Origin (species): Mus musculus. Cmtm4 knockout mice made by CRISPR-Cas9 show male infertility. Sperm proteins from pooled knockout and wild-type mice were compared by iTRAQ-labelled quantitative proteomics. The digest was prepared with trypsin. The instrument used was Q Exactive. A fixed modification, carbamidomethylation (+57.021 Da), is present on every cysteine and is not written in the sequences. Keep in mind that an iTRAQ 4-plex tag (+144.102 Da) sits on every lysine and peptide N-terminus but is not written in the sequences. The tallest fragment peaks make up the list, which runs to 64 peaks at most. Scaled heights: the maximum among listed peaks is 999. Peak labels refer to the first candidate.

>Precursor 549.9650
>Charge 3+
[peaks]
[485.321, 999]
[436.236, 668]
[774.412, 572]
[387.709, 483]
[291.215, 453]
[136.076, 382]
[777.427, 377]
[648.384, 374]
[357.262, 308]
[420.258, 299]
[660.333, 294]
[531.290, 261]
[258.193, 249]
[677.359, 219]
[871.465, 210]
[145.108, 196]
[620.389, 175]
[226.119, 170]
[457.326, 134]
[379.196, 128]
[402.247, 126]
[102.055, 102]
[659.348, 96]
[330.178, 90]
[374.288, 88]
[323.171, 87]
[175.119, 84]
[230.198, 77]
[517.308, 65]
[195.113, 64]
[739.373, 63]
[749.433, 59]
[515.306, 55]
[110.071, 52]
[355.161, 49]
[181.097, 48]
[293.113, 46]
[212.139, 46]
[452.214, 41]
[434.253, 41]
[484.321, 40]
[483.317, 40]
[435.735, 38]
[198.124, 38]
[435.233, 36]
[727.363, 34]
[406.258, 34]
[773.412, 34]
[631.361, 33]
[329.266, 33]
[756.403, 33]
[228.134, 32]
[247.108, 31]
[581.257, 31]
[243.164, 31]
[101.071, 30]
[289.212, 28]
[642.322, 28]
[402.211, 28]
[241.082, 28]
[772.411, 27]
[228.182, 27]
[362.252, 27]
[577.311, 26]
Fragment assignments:
| m/z | ion |
|---|---|
| 291.215 | y1 +K |
| 420.258 | y2 +E |
| 677.359 | y4 +QE |
| 774.412 | y5 +P |
| 387.709 | y5++ |
| 871.465 | y6 +P |
| 436.236 | y6++ |
| 258.193 | b1 +L |
| 357.262 | b2 +V |
| 485.321 | b3 +Q |
| 648.384 | b4 +Y |
| 777.427 | b5 +E |
| 402.247 | y2-H2O |
| 531.290 | y3-H2O |
| 659.348 | y4-H2O |
| 660.333 | y4-NH3 |
| 330.178 | y4-H2O++ |
| 756.403 | y5-H2O |
| 379.196 | y5-NH3++ |
| 631.361 | b4-NH3 |
| 230.198 | a1 |
| 329.266 | a2 |
| 457.326 | a3 |
| 620.389 | a4 |
| 749.433 | a5 |
| 195.113 | PP internal |
| 198.124 | PQ-CO internal |
| 226.119 | PQ internal |
| 228.134 | VQ internal |
| 293.113 | YE internal |
| 323.171 | PPQ internal |
| 355.161 | PQE internal |
| 452.214 | EPPQ internal |
| 581.257 | PPQEE internal |
| 101.071 | immonium Q |
| 102.055 | immonium E |
| 136.076 | immonium Y |
| 145.108 | tag ion |
Best candidate: LVQYEPPQEEK
Probability: 0.99
Modified residues: only the fixed ones; Molecular formula: C69[13C]6H118N16[15N]2O23; Theoretical neutral mass: 1646.8759 Da; Precursor error: -1.7 ppm; Explained intensity: 88%; From protein: c-Myc-binding protein (Mycbp, Q9EQS3); Protein positions: 90-100; Taxon: Mus musculus; Observed mass: 1646.873 Da; Residues whose order the peaks leave open: Q8-E9